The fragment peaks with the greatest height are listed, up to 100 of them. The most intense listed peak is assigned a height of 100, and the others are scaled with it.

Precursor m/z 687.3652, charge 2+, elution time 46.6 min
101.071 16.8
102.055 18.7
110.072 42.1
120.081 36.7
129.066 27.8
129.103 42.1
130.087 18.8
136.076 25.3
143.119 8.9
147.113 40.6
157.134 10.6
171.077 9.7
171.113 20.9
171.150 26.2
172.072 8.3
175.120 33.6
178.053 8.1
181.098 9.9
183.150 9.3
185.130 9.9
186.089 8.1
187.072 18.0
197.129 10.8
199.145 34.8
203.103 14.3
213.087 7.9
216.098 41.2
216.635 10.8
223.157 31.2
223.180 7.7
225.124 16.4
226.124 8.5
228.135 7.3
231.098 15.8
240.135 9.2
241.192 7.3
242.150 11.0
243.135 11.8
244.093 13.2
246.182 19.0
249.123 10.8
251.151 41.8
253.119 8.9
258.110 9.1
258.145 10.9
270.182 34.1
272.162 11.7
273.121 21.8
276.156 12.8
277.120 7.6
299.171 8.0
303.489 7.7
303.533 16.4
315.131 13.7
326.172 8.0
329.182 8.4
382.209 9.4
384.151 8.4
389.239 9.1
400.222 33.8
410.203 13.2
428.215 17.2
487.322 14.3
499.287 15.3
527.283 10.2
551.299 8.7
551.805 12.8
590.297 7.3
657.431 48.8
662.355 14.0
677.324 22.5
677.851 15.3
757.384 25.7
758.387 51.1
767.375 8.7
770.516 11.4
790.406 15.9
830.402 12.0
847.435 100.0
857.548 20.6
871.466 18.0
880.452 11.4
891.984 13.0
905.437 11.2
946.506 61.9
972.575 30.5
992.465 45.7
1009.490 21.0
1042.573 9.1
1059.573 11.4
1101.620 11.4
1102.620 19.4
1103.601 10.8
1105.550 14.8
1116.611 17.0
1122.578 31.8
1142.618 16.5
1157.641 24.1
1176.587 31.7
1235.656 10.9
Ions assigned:
- y1 +K, 147.113
- y2 +E, 276.156
- y3 +I, 389.239
- y5 +C[+57.0215]L, 662.355
- y7 +GQ, 847.435
- y8 +V, 946.506
- y10 +GL, 1116.611
- b2 +AG, 129.066
- b3 +E, 258.110
- b4 +G, 315.131
- b5 +L, 428.215
- b6 +V, 527.283
- y1-18, 129.103
- y1-17, 130.087
- y2-18, 258.145
- y7-17, 830.402
- y9-17, 1042.573
- b5-18, 410.203
- a2, 101.071
- a5, 400.222
- a6, 499.287
- internal GEG, 244.093
- internal GLV, 270.182
- imm(E), 102.055
Candidates:
* AGEGLVGQC[+57.0215]LIEK | high
Elemental formula: C58H100N16O20S | Error: +10.0 ppm | Share of listed intensity explained: 30% | Order not shown by the fragments: A1-G2, G7-Q8, C9-L10

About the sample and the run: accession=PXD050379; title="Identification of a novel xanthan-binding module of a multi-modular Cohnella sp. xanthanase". Source organism: Cohnella sp. Experimental condition: strain: 56 VKM B-36720; genome: JAZDQE000000000; material: culture supernatant (secretome); extract: in-gel tryptic digest. Enzyme used for proteolysis: trypsin. These are HCD spectra acquired on Q Exactive HF.